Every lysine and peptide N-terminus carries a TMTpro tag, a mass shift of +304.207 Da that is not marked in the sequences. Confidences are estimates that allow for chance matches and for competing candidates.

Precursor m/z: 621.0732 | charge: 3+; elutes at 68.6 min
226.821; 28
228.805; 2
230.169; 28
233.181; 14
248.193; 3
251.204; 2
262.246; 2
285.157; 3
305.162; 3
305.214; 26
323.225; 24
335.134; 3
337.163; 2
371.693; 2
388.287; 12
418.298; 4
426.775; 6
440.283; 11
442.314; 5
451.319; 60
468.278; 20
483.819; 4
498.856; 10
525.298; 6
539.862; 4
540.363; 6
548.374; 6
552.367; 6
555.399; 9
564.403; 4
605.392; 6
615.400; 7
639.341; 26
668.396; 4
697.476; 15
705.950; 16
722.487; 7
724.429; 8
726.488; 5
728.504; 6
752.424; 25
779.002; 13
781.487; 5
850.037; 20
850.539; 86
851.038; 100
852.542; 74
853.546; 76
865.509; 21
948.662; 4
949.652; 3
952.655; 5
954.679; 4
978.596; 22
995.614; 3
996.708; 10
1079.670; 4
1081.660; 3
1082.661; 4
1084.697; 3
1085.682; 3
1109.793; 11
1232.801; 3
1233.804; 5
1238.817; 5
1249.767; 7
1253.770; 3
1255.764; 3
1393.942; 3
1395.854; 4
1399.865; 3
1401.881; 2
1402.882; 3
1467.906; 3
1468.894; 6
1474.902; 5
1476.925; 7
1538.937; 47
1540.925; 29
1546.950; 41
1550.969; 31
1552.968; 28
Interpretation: YGNILLKK, probability 99%
Modifications: only the fixed ones | Chemical formula: C69[13C]21H152N14[15N]6O20 | Calculated monoisotopic mass: 1860.2018 Da | Neutral mass: 1860.198 Da | Residues the ladder does not order: none
Fragment annotation:
- 285.157: internal GNI
- 305.214: whole tag
- 440.283: a1+
- 442.314: y2++
- 451.319: y1+
- 468.278: b1+
- 498.856: y3++
- 525.298: b2+
- 555.399: y4++
- 615.400: p-NH3+++
- 639.341: b3+
- 697.476: y7++
- 705.950: b7++
- 724.429: a4+
- 752.424: b4+
- 865.509: b5+
- 978.596: b6+
- 996.708: y3+
- 1109.793: y4+
- 1393.942: y7+

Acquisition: Cleaved with trypsin. Tandem mass spectra were obtained on Orbitrap Fusion Lumos.